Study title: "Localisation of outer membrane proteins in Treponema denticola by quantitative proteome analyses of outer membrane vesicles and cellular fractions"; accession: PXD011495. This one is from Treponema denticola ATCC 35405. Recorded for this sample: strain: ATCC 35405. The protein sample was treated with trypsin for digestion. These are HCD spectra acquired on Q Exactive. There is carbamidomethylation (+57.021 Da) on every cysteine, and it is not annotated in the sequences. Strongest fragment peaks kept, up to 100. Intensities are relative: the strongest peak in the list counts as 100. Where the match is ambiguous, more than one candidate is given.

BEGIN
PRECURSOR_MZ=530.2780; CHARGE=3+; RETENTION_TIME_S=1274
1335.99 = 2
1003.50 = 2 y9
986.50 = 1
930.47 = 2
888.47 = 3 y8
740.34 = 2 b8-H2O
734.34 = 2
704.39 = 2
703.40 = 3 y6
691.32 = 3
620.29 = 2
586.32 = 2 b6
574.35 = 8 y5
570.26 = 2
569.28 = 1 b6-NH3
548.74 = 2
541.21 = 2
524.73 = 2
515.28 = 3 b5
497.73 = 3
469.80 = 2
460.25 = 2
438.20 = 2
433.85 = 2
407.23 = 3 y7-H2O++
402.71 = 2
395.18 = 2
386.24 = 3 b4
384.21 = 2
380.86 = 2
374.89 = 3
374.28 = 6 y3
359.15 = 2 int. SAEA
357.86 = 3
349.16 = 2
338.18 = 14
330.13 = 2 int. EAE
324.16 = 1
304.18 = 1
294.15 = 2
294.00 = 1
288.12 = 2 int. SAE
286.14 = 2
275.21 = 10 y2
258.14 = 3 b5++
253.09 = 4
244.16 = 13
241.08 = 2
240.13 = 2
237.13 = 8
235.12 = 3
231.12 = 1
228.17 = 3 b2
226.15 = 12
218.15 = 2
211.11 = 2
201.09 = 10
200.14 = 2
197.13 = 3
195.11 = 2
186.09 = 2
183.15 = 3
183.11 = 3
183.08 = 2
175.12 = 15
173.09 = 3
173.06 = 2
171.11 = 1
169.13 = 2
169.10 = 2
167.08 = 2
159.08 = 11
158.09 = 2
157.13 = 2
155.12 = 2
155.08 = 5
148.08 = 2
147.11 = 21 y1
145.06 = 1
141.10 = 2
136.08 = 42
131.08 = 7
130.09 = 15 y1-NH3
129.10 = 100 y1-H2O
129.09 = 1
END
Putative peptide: KVSAEADGQEAEVKK
Estimated confidence: high
Modified residues: none
Molecular formula: C66H113N19O26
Error: +1.1 ppm
Matched intensity: 44%
Bonds covered: 10 of 14
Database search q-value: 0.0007
From protein: Outer membrane protein, putative (TDE_2602, Q73JH3)
Order not fixed by the main ion series: K1-V2, S3-A4, G8-Q9, A11-E12